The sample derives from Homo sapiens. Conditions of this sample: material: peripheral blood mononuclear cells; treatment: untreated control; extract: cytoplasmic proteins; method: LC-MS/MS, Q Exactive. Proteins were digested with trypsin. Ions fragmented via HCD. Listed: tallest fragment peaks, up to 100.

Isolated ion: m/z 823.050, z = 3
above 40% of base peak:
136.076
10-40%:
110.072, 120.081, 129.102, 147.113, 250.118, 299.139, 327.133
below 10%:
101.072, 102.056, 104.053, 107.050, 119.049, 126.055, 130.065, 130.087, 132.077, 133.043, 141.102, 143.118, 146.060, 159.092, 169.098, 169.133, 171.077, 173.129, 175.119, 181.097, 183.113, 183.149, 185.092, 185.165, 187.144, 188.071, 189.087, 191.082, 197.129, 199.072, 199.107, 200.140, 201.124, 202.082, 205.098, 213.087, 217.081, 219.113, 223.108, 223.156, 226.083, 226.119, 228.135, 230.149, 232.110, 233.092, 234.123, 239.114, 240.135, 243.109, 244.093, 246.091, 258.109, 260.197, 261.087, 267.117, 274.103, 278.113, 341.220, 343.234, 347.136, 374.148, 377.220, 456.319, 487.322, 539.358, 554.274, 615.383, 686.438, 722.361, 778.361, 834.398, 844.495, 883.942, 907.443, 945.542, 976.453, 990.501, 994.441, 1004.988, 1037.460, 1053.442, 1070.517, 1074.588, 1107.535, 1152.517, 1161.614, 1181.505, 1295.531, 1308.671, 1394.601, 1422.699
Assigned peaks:
Imm-Q 101.072
Imm-E 102.056
Imm-M 104.053
y1-H2O 129.102
y1-NH3 130.087
Imm-C(cam) 133.043
Imm-Y 136.076
y1 147.113
y3++ 187.144
y2 260.197
a2 299.139
b2 327.133
internal NLL 341.220
internal MNQ 374.148
y4 487.322
y5 615.383
y13++ 834.398
y14++ 883.942
y16++ 1004.988
y17++ 1070.517
y10 1308.671
Proposed sequence: YYMNQVEETRYC(cam)VDQNLLK at M+1
Posterior probability: 85%
Runners-up: other (15%)
Calculated monoisotopic mass: 2465.1355 Da | Intensity explained: 44% | Bonds covered: 10 of 18 | From protein: Thimet oligopeptidase (THOP1, P52888) | Location: 339-357 | Order not fixed by the main ion series: N4-Q5, E7-T9, R10-D14